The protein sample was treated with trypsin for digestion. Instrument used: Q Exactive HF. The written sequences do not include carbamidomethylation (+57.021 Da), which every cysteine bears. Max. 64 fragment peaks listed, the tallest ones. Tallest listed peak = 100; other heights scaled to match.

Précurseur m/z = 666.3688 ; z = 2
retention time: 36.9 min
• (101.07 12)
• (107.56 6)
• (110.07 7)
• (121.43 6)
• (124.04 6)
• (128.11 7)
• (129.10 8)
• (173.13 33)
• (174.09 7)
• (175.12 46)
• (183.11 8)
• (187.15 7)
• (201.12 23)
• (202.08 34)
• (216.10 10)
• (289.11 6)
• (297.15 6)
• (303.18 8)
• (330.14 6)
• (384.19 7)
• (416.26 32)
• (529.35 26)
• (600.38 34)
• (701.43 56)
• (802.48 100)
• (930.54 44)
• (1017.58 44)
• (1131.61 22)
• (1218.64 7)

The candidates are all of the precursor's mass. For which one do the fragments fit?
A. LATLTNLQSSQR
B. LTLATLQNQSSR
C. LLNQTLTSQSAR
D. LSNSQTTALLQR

Which one? D, LSNSQTTALLQR. Looking at matched b and y ions, we get 3 for A, 2 for B, 2 for C and 12 for D.

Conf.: very strong
Assignments:
imm Q	101.07
a2	173.13
int SN-CO	174.09
y1	175.12
b2-H2O	183.11
b2	201.12
int SN	202.08
int SQ	216.10
int SNS	289.11
b3-H2O	297.15
y2	303.18
int NSQ	330.14
b4-H2O	384.19
y3	416.26
y4	529.35
y5	600.38
y6	701.43
y7	802.48
y8	930.54
y9	1017.58
y10	1131.61
y11	1218.64